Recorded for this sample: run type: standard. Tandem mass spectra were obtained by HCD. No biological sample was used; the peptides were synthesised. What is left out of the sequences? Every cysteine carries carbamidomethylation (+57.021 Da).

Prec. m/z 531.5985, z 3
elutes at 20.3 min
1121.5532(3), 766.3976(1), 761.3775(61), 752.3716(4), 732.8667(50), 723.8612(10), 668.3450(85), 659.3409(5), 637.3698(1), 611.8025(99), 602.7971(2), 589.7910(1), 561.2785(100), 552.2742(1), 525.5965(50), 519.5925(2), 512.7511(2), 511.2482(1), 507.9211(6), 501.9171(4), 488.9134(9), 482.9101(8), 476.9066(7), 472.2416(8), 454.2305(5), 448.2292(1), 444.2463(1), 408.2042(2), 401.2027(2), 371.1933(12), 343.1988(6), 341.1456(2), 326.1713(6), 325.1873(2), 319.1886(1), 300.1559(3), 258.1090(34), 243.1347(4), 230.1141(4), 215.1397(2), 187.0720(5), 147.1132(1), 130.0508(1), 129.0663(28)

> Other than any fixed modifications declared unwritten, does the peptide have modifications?
No reportable modification.

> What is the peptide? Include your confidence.
AGELTPEEEAQYKK
Confidence in the match: secure

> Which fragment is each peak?
m/z 129.0663: b2+
m/z 147.1132: y1+
m/z 187.0720: int GE
m/z 215.1397: int LT
m/z 230.1141: a3+
m/z 243.1347: int EL
m/z 258.1090: b3+
m/z 300.1559: int GEL
m/z 319.1886: y5++
m/z 343.1988: a4+
m/z 371.1933: b4+
m/z 401.2027: int GELT
m/z 444.2463: a5+
m/z 448.2292: y7++
m/z 454.2305: b5-H2O+
m/z 472.2416: b5+
m/z 488.9134: y12+++
m/z 507.9211: y13+++
m/z 512.7511: y8++
m/z 525.5965: prec-H2O+++
m/z 552.2742: y9-H2O++
m/z 561.2785: y9++
m/z 602.7971: y10-H2O++
m/z 611.8025: y10++
m/z 637.3698: y5+
m/z 659.3409: y11-H2O++
m/z 668.3450: y11++
m/z 723.8612: y12-H2O++
m/z 732.8667: y12++
m/z 752.3716: y13-H2O++
m/z 761.3775: y13++
m/z 1121.5532: y9+